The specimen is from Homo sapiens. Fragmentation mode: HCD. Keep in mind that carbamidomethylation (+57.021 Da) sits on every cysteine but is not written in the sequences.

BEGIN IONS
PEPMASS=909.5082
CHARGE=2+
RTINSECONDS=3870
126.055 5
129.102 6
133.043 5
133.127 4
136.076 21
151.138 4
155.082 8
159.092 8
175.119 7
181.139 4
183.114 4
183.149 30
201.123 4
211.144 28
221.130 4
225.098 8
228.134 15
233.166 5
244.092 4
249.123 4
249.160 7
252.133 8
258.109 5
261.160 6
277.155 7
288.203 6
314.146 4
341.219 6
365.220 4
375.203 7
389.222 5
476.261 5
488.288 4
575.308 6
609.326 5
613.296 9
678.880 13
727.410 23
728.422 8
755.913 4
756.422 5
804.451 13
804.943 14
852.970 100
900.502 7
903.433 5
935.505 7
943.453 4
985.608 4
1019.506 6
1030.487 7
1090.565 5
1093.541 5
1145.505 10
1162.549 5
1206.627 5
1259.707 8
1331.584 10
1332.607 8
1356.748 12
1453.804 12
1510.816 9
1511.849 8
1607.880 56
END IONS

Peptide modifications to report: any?
None to report.

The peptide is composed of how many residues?
The peptide is 16 residues long.

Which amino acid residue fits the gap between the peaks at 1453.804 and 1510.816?
That is a gap of 57.012, so it matches glycine (G) (residue mass 57.021).

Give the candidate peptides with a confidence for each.
LPPGPPPEIVIYQELR - 99%

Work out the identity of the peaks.
136.08 is Imm-Y, 155.08 is int(PG), 175.12 is y1, 183.15 is a2, 211.14 is b2, 249.16 is int(IY-CO), 252.13 is int(PPG), 258.11 is int(QE), 277.16 is int(IY), 288.20 is y2, 365.22 is b4, 678.88 is y11^2, 727.41 is y12^2, 755.91 is y13^2, 804.45 is y14^2, 852.97 is y15^2, 900.50 is p-H2O^2, 1259.71 is y10, 1356.75 is y11, 1453.80 is y12, 1510.82 is y13, 1607.88 is y14

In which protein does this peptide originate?
Prostaglandin reductase 1 (PTGR1, Q14914), residues 251 to 266.

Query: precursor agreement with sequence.
Expected m/z 909.5116; deviation -3.8 ppm.

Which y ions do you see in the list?
y1, y2, y10, y11, y12, y13, y14 and y15.